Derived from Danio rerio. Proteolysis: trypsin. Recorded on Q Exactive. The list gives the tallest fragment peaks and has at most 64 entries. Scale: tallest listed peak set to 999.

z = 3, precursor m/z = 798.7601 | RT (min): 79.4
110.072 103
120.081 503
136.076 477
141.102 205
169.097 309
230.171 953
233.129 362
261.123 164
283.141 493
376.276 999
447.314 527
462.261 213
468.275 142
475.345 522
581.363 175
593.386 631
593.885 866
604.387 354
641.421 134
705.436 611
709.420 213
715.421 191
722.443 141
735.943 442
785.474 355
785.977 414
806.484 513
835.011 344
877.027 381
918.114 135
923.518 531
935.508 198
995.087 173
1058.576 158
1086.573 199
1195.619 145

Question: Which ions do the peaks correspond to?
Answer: [(376.276, "y_1 +K(tmt)"), (447.314, "y_2 +A"), (935.508, "y_6"), (1195.619, "y_8 +PY"), (468.275, "b_2 +(tmt)-HT"), (581.363, "b_3 +I"), (709.420, "b_4 +Q"), (923.518, "b_6 +VD"), (462.261, "b_6^2"), (1086.573, "b_7 +Y"), (110.072, "immonium H"), (136.076, "immonium Y"), (230.171, "whole tag")]

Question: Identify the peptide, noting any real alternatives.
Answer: (tmt)-HTIQVDYIPYMDELAK(tmt) (prob. 99%)
Apparently also in the isolation window: (tmt)-VETGVLK(tmt)PGM(ox)VVTFAPANVTTEVK(tmt), charge 4, m/z 798.46; its peaks: y_2 475.345, y_3 604.387, y_4 705.436, b_5 715.421, y_5 806.484